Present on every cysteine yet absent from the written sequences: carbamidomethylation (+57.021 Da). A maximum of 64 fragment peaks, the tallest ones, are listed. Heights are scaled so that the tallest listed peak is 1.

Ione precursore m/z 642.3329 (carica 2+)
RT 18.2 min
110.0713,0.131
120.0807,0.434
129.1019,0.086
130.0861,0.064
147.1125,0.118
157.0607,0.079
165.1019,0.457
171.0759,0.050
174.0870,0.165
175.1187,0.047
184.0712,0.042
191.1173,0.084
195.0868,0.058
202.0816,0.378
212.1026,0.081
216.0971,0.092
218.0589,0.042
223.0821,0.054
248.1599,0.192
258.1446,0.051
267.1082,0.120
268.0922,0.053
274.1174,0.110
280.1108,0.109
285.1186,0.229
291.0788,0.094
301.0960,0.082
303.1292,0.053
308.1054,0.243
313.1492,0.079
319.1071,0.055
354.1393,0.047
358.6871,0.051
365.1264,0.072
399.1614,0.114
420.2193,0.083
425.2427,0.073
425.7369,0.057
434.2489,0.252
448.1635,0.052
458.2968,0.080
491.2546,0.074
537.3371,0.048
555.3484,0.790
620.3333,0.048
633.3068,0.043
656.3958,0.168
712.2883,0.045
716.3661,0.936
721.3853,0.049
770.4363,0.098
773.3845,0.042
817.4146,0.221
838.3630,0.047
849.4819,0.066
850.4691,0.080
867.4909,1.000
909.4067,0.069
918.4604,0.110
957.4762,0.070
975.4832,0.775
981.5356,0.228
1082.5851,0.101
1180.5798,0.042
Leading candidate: NSTNPNTPPITK, secure, 99%
Calculated mass: 1282.6517 Da | Error: -0.4 ppm | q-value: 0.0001
Assignments: 147.11 y1+, 248.16 y2+, 458.30 y4+, 555.35 y5+, 656.40 y6+, 770.44 y7+, 867.49 y8+, 434.25 y8++, 981.54 y9+, 1082.59 y10+, 202.08 b2+, 303.13 b3+, 129.10 y1-H2O+, 130.09 y1-NH3+, 537.34 y5-H2O+, 849.48 y8-H2O+, 850.47 y8-NH3+, 425.24 y8-H2O++, 425.74 y8-NH3++, 184.07 b2-H2O+, 285.12 b3-H2O+, 399.16 b4-H2O+, 712.29 b7-NH3+, 174.09 a2+, 212.10 int(NP), 216.10 int(TN), 313.15 int(TNP)
Likely also present: FCGTTPQASTGR, charge 2, m/z 641.80; its peaks: 175.12 y1+, 308.11 b2+, 365.13 b3+, 420.22 y4+, 491.25 y5+, 716.37 y7+, 817.41 y8+, 918.46 y9+, 975.48 y10+

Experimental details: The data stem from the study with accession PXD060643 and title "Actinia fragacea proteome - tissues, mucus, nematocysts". This one is from Actinia fragacea. Recorded for this sample: material: nematocysts; extract: SDT buffer protein extract, trypsin digest. The proteins underwent trypsin digestion. Mass spectrometer used: Q Exactive HF.